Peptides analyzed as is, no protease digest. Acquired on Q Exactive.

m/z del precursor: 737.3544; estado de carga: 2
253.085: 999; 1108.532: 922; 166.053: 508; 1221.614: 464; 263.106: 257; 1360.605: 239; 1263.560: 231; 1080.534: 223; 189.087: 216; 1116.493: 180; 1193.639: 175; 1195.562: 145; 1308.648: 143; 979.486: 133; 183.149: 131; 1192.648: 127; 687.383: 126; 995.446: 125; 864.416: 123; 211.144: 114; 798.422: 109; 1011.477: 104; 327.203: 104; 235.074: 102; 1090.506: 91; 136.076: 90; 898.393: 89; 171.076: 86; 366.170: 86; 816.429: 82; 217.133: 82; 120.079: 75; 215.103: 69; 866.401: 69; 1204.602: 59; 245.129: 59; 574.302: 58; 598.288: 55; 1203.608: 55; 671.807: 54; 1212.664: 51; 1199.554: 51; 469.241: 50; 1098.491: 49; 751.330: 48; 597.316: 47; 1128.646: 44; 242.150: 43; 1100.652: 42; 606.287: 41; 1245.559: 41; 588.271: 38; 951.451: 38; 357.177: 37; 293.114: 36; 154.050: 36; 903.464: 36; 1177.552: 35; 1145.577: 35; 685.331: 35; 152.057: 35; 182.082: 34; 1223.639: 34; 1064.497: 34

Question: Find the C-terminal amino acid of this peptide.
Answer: M, methionine.

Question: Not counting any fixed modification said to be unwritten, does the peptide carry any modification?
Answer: Yes - oxidation on M12.

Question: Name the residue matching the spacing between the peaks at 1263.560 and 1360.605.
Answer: The gap amounts to 97.045; the matching residue is proline (P) at residue mass 97.053.

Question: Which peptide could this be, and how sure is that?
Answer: LPFSNKEYEISM(+15.99)
Conf.: almost certain

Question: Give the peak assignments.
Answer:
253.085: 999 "y2"; 1108.532: 922 "b9"; 166.053: 508 "y1"; 1221.614: 464 "b10"; 263.106: 257 "unassigned"; 1360.605: 239 "y11"; 1263.560: 231 "y10"; 1080.534: 223 "a9"; 189.087: 216 "y2-CH4SO"; 1116.493: 180 "y9"; 1193.639: 175 "unassigned"; 1195.562: 145 "unassigned"; 1308.648: 143 "b11"; 979.486: 133 "b8"; 183.149: 131 "a2"; 1192.648: 127 "unassigned"; 687.383: 126 "b6"; 995.446: 125 "unassigned"; 864.416: 123 "unassigned"; 211.144: 114 "b2"; 798.422: 109 "b7-H2O"; 1011.477: 104 "unassigned"; 327.203: 104 "unassigned"; 235.074: 102 "y2-H2O"; 1090.506: 91 "unassigned"; 136.076: 90 "immonium Y"; 898.393: 89 "y7-NH3"; 171.076: 86 "unassigned"; 366.170: 86 "y3"; 816.429: 82 "b7"; 217.133: 82 "int. PF-CO"; 120.079: 75 "immonium F"; 215.103: 69 "unassigned"; 866.401: 69 "unassigned"; 1204.602: 59 "b10-H2O iso1"; 245.129: 59 "int. PF"; 574.302: 58 "int. PFSNK"; 598.288: 55 "unassigned"; 1203.608: 55 "b10-H2O"; 671.807: 54 "y11-H2O(2+)"; 1212.664: 51 "unassigned"; 1199.554: 51 "y10-CH4SO"; 469.241: 50 "unassigned"; 1098.491: 49 "unassigned"; 751.330: 48 "unassigned"; 597.316: 47 "unassigned"; 1128.646: 44 "unassigned"; 242.150: 43 "unassigned"; 1100.652: 42 "unassigned"; 606.287: 41 "unassigned"; 1245.559: 41 "unassigned"; 588.271: 38 "unassigned"; 951.451: 38 "unassigned"; 357.177: 37 "unassigned"; 293.114: 36 "int. EY"; 154.050: 36 "unassigned"; 903.464: 36 "unassigned"; 1177.552: 35 "unassigned"; 1145.577: 35 "unassigned"; 685.331: 35 "unassigned"; 152.057: 35 "unassigned"; 182.082: 34 "unassigned"; 1223.639: 34 "unassigned"; 1064.497: 34 "unassigned"

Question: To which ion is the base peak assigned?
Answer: m/z 253.085 is assigned as y2, that is, the last 2 residues (SM), charge 1+.

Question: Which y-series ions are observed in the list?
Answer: y1, y2, y3, y9, y10 and y11.